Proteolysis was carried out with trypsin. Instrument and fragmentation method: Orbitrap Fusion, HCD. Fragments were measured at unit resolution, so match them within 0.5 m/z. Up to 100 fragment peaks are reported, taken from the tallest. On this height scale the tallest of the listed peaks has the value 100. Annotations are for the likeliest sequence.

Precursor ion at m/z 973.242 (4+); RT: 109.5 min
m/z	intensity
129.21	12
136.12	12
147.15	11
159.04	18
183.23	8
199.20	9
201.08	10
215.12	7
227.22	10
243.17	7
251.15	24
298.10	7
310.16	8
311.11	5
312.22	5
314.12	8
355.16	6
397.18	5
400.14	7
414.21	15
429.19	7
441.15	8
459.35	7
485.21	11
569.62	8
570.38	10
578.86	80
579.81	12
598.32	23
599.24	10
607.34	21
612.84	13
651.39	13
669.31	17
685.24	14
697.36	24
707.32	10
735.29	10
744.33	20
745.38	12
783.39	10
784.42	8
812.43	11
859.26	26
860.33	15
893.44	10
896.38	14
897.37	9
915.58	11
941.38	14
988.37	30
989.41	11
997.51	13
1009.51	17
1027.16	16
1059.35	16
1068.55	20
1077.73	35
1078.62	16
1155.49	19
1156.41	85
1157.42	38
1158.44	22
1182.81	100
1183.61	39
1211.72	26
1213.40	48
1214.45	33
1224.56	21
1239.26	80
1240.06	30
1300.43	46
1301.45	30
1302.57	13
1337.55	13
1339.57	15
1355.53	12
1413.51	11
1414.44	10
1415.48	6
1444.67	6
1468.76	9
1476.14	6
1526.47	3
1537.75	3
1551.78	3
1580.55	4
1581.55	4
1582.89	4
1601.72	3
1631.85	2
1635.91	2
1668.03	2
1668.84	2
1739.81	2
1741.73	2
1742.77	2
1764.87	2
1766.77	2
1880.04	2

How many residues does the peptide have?
The peptide is 35 residues long.

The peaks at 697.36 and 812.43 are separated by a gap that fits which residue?
A gap of 115.07 fits aspartate (D), residue mass 115.03.

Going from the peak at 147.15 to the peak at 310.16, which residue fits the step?
The separation is 163.01, consistent with tyrosine (Y) at residue mass 163.06.

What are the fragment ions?
147.15  y1
310.16  y2
441.15  y3
744.33  y6
859.26  y7
988.37  y8
1059.35  y9
1156.41  y10
1213.40  y11
607.34  y11^2
1300.43  y12
1413.51  y13
707.32  y13^2
997.51  y18^2
1211.72  y22^2
251.15  b2
414.21  b3
485.21  b4
243.17  b4^2
598.32  b5
697.36  b6
812.43  b7
941.38  b8
1155.49  b10
1355.53  b12
1468.76  b13
735.29  b13^2
1027.16  b18^2
685.24  b18^3
1077.73  b19^2
1182.81  b21^2
1239.26  b22^2
1339.57  b24^2
893.44  b24^3
397.18  b3-NH3
1224.56  b11-H2O
1337.55  b12-H2O
1068.55  b19-H2O^2
669.31  a6 or b12-H2O^2
136.12  Imm-Y
599.24  b5 isotope
745.38  y6 isotope
860.33  y7 isotope
989.41  y8 isotope
1157.42  y10 isotope
1214.45  y11 isotope
1301.45  y12 isotope
1414.44  y13 isotope

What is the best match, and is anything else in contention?
#1 LHYALVDEVDSILIDEARTPLIISGPAEDSSEMYK (99%)

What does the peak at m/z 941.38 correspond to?
The peak at m/z 941.38 is b8: the first 8 residues (LHYALVDE), charge 1+.

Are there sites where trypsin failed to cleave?
Yes, 1; the enzyme did not cut after R18.

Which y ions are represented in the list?
y1, y2, y3, y6, y7, y8, y9, y10, y11, y12, y13, y18 and y22.

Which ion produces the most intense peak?
m/z 1182.81 represents b21^2, namely the first 21 residues (LHYALVDEVDSILIDEARTPL), charge 2+.